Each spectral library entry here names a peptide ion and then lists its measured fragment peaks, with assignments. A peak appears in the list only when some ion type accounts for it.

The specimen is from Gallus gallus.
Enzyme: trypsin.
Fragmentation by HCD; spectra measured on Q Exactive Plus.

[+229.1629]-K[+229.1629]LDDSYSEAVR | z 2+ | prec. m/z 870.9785
112.087 4 imm. R-NH3
158.092 5 y1-NH3+
175.119 69 y1+
230.170 44 tag ion
257.160 7 y2-NH3+
274.188 6 y2+
328.198 4 y3-NH3+
345.224 33 y3+
509.301 6 b5++
559.431 7 a1+
561.298 6 y5+
587.428 29 b1+
590.832 9 b6++
634.355 11 b7++
689.863 11 b8-H2O++
698.871 40 b8++
700.510 8 b2+
724.362 5 y6+
734.388 58 b9++
783.919 29 b10++
811.393 100 y7+
815.538 48 b3+
861.974 50 precursor-H2O++
926.420 62 y8+
930.564 68 b4+
1041.447 13 y9+
1154.530 24 y10+
1368.740 6 a8+
1396.726 19 b8+
1467.783 15 b9+
Estimated confidence: secure, 99%

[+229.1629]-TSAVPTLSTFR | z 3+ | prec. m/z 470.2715
112.087 1 imm. R-NH3
120.081 7 imm. F
158.092 4 y1-NH3+
169.134 7 int. VP-CO
171.113 13 int. AV
175.119 12 y1+
181.097 10 int. PT-H2O
187.144 3 int. TL-CO
197.128 6 int. VP
199.107 10 int. PT
215.139 1 int. TL
230.169 7 tag ion
303.222 2 a1+
305.160 8 y2-NH3+
322.189 8 y2+
331.218 5 b1+
390.255 3 a2+
400.237 6 b2-H2O+
406.206 2 y3-NH3+
411.228 6 y7++
418.249 30 b2+
423.234 4 y3+
461.291 27 a3+
489.286 100 b3+
492.256 1 y4-H2O+
493.241 2 y4-NH3+
510.267 27 y4+
560.360 12 a4+
588.355 42 b4+
623.349 29 y5+
706.383 3 y6-H2O+
724.398 30 y6+
786.450 3 b6+
803.440 15 y7-H2O+
821.449 19 y7+
Estimated confidence: secure, 99%